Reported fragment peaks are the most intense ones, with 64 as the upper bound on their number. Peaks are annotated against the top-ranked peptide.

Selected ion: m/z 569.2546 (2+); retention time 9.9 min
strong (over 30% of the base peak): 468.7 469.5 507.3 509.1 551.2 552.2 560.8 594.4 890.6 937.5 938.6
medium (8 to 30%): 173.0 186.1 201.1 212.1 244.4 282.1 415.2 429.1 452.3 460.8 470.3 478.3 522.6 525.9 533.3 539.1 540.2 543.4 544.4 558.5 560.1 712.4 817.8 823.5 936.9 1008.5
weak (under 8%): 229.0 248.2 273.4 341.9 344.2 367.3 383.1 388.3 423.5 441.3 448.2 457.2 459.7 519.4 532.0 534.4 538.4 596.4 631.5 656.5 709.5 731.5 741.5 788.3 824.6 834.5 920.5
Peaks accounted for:
| m/z | ion |
|---|---|
| 248.2 | y2 |
| 507.3 | y5 |
| 594.4 | y6 |
| 709.5 | y7 |
| 823.5 | y8 |
| 937.5 | y9 |
| 469.5 | y9++ |
| 525.9 | y10++ |
| 201.1 | b2 |
| 544.4 | b5 |
| 631.5 | b6 |
| 890.6 | b9 |
| 920.5 | y9-NH3 |
| 824.6 | y8 isotope |
| 938.6 | y9 isotope |
Assignment: SLNNDSGSDTK (confident, 99%)
Modifications: none | Elemental formula: C43H72N14O22 | Cleavages seen: 7 of 10 | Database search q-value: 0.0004 | From protein: Uncharacterized protein YqzC (yqzC, O32023) | Location: 73-83 | Observed mass: 1136.495 Da | Order not fixed by the main ion series: G7-D9, T10-K11

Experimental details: Sample source (organism): Bacillus subtilis subsp. subtilis str. 168. Experimental condition: strain: 168 trp+; material: cells; extract: trypsin digest; method: LTQ Orbitrap Elite, CID. Protein digestion was performed with trypsin. Spectra were acquired by CID fragmentation. Fragment masses are of low resolution, good to about 0.5 m/z.